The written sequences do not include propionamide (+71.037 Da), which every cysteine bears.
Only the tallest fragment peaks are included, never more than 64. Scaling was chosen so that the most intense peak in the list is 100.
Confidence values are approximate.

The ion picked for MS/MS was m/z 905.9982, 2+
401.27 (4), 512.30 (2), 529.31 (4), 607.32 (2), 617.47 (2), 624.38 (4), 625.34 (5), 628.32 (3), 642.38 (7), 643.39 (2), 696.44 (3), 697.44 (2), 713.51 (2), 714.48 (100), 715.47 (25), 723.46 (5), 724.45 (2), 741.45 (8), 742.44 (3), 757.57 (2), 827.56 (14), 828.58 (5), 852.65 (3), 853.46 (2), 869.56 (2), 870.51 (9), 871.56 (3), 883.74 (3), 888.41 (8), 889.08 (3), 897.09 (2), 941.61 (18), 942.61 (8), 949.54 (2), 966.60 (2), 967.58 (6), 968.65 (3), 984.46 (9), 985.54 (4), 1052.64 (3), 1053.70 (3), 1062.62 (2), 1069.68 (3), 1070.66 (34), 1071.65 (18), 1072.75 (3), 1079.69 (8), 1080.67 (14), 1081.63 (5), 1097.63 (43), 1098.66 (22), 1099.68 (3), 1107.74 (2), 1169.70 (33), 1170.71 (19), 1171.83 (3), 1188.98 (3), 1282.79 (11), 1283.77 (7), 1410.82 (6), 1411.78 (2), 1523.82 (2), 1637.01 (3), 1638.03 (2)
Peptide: IGETQIVENIPTDIIR - 99%
Elemental formula: C79H135N21O27
Precursor mass error: -1.0 ppm
Backbone bonds with an ion: 9 of 15
Ion assignments:
m/z 617.47: y_5
m/z 714.48: y_6
m/z 827.56: y_7
m/z 941.61: y_8
m/z 1070.66: y_9
m/z 1169.70: y_10
m/z 1282.79: y_11
m/z 529.31: b_5
m/z 642.38: b_6
m/z 741.45: b_7
m/z 870.51: b_8
m/z 984.46: b_9
m/z 1097.63: b_10
m/z 1523.82: b_14
m/z 1637.01: b_15
m/z 696.44: y_6-18
m/z 1052.64: y_9-18
m/z 512.30: b_5-17
m/z 624.38: b_6-18
m/z 625.34: b_6-17
m/z 723.46: b_7-18
m/z 966.60: b_9-18
m/z 967.58: b_9-17
m/z 1079.69: b_10-18
m/z 1080.67: b_10-17
m/z 713.51: a_7
m/z 1069.68: a_10
m/z 897.09: precursor-18^2
m/z 643.39: b_6 M+1
m/z 715.47: y_6 M+1
m/z 742.44: b_7 M+1
m/z 828.58: y_7 M+1
m/z 871.56: b_8 M+1
m/z 942.61: y_8 M+1
m/z 968.65: b_9-17 M+1
m/z 985.54: b_9 M+1
m/z 1071.65: y_9 M+1
m/z 1081.63: b_10-17 M+1
m/z 1098.66: b_10 M+1
m/z 1170.71: y_10 M+1
m/z 1283.77: y_11 M+1
m/z 1638.03: b_15 M+1

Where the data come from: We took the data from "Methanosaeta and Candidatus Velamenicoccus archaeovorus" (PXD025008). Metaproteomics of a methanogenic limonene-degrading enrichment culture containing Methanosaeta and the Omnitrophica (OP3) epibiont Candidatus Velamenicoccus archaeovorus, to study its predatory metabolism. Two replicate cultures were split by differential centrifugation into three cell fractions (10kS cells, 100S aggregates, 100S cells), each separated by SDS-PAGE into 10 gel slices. Sample conditions: run type: fraction series; organism: Methanosaeta and Candidatus Velamenicoccus archaeovorus (enrichment culture); material: cells; medium: methanogenic medium with limonene as carbon source; extract: 10 000 S pellet (10kS cells); fraction: gel slice 02. Cleavage enzyme: trypsin. Which instrument and fragmentation? LTQ Orbitrap Velos and CID. The fragment scans are low resolution (about ±0.5 m/z).